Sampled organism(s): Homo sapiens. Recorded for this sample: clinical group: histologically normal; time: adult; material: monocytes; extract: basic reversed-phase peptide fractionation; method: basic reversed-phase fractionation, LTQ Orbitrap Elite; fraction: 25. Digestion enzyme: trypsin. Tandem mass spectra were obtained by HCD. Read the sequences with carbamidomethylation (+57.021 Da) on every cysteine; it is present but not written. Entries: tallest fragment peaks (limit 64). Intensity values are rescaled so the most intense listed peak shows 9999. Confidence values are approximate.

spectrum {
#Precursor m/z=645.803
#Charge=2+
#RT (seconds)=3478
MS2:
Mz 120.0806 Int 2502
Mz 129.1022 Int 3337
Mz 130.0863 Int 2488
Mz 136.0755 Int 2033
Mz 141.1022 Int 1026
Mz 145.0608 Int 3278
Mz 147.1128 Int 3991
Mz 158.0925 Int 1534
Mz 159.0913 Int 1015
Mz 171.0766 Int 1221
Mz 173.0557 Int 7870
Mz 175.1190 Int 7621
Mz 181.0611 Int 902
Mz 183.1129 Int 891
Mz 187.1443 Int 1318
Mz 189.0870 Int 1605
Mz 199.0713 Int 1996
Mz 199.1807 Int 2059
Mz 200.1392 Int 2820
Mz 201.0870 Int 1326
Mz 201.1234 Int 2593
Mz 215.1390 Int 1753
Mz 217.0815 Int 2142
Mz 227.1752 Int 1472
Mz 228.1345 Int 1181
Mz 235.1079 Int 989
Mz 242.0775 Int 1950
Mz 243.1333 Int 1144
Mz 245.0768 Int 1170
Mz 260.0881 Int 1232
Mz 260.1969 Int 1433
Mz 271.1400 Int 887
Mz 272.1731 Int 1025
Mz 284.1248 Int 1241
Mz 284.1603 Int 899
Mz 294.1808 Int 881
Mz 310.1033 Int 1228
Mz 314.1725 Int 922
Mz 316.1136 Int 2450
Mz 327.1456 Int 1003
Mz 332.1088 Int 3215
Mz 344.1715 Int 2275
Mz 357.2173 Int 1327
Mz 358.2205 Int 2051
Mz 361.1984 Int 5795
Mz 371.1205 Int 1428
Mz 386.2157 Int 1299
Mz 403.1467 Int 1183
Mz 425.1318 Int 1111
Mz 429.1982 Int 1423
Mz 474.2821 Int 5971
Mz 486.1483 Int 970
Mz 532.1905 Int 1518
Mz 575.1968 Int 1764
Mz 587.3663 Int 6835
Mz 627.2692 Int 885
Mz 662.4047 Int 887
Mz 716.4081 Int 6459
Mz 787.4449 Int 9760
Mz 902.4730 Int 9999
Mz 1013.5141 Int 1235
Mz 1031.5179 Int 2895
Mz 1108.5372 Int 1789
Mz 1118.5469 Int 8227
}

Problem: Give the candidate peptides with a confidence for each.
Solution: [+43.0058]-ESEDAELLWR
P(correct): 99%

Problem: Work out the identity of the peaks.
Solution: a1 at 145.0608, y1-NH3 at 158.0925, imm. W at 159.0913, b1 at 173.0557, y1 at 175.1190, int(SE-CO) at 189.0870, int(SE-H2O) at 199.0713, int(LL-CO) at 199.1807, int(AE) at 201.0870, int(EL-CO) at 215.1390, int(SE) at 217.0815, int(LL) at 227.1752, b2-H2O at 242.0775, int(EL) at 243.1333, int(ED) at 245.0768, b2 at 260.0881, int(AEL) at 314.1725, int(EDA) at 316.1136, int(SED) at 332.1088, y2-NH3 at 344.1715, y2 at 361.1984, b3-H2O at 371.1205, int(SEDA) at 403.1467, int(DAEL) at 429.1982, y3 at 474.2821, b4-H2O at 486.1483, b5 at 575.1968, y4 at 587.3663, y5 at 716.4081, y6 at 787.4449, y7 at 902.4730, y8-H2O at 1013.5141, y8 at 1031.5179, y9 at 1118.5469

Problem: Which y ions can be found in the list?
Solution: y1, y2, y3, y4, y5, y6, y7, y8 and y9.